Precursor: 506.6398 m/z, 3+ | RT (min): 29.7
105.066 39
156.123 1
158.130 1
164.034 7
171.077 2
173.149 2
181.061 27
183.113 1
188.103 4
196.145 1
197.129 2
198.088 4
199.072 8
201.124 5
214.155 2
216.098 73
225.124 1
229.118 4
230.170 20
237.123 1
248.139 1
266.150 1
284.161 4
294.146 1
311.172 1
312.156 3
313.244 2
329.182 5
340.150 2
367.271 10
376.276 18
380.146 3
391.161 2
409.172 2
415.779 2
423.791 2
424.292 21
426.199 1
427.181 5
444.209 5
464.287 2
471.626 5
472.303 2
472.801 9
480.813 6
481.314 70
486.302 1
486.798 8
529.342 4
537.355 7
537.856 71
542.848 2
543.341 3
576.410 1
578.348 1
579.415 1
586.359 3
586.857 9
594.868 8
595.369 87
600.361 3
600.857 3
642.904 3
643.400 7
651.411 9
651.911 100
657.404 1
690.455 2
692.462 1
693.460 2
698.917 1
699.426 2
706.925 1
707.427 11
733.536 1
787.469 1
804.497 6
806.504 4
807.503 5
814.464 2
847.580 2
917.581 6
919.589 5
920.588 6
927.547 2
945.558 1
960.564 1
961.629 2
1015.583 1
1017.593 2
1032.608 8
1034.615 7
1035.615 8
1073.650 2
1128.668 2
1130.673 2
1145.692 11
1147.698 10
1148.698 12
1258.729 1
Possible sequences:
#1 SQLDINNK[TMT6plex]K[TMT6plex] (0.99)
Explained intensity: 66%; Source protein: Dynamin-1-like protein (DNM1L, O00429); Residues: 248-256; Neutral mass: 1516.898 Da
Fragment annotation: 188.103: a2, 198.088: b2-18, 199.072: b2-17, 201.124: int LD-28, 216.098: b2, 229.118: int LD, 230.170: whole tag, 311.172: b3-18, 312.156: b3-17, 329.182: b3, 367.271: y2^2, 376.276: y1, 415.779: y3-17^2, 424.292: y3^2, 426.199: b4-18, 427.181: b4-17, 444.209: b4, 472.801: y4-17^2, 481.314: y4^2, 529.342: y5-17^2, 537.856: y5^2, 586.359: y6-18^2, 586.857: y6-17^2, 595.369: y6^2, 642.904: y7-18^2, 643.400: y7-17^2, 651.911: y7^2, 707.427: y8-17^2, 733.536: y2, 847.580: y3, 961.629: y4

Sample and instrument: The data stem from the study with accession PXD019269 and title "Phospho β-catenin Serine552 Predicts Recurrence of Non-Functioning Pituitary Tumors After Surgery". This sample is of Homo sapiens origin. The sample: material: pituitary tumour tissue; clinical group: non-functioning pituitary tumour; extract: TiO2 phosphopeptide enrichment; tmt channels: non-invasive/non-recurrent (126), invasive (127, 129), recurrent (130); fraction: bRPLC fraction 7. Digestion was done with trypsin. Run on LTQ Orbitrap, fragmented with HCD.